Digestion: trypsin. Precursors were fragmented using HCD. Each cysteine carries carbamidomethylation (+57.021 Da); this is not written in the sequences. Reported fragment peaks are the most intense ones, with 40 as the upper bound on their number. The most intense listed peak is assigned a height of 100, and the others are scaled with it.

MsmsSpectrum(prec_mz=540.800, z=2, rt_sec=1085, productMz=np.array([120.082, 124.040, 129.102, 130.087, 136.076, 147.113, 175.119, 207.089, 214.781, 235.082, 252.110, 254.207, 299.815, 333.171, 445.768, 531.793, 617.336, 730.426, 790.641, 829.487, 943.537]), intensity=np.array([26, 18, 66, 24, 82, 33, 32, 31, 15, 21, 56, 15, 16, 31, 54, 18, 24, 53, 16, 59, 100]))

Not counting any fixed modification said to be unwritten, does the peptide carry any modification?
No reportable modification.

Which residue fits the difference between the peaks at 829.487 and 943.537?
Taking the difference yields 114.050, in agreement with asparagine (N), residue mass 114.043.

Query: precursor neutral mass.
That works out to 1079.585 Da: (m/z − 1.00728) × 2.

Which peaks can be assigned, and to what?
943.537  y8
829.487  y7
252.110  b2
730.426  y6
175.119  y1
333.171  b3-H2O
617.336  y5
235.082  b2-NH3
531.793  precursor-H2O^2

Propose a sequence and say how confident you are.
HNVLNNTIR (0.99)

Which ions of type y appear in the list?
y1, y5, y6, y7 and y8.

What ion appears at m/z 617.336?
The peak at m/z 617.336 is the ion y5, which here means the last 5 residues (NNTIR), charge 1+.